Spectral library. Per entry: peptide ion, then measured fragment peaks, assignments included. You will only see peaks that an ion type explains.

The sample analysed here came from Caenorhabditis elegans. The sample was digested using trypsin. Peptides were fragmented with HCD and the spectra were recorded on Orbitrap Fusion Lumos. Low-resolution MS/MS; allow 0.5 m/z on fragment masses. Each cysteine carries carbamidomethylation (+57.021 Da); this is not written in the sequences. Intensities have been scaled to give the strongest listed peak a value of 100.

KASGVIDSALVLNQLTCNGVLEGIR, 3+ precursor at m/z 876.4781
345.29/47 (y3)
443.35/14 (b5)
474.37/41 (y4)
521.45/31 (b11++)
556.41/14 (b6)
587.37/47 (y5)
588.33/15 (y5 iso1)
699.18/42 (b14++)
743.39/33 (y7)
755.66/20 (b15++)
829.48/36 (b9)
830.49/19 (b9 iso1)
857.48/29 (y8)
858.46/21 (y8 iso1)
942.49/71 (b10)
943.62/24 (b10 iso1)
1017.39/57 (y9)
1041.50/100 (b11)
1042.63/45 (b11 iso1)
1118.58/97 (y10)
1119.57/59 (y10 iso1)
1231.63/31 (y11)
1232.70/28 (y11 iso1)
Probability: 99%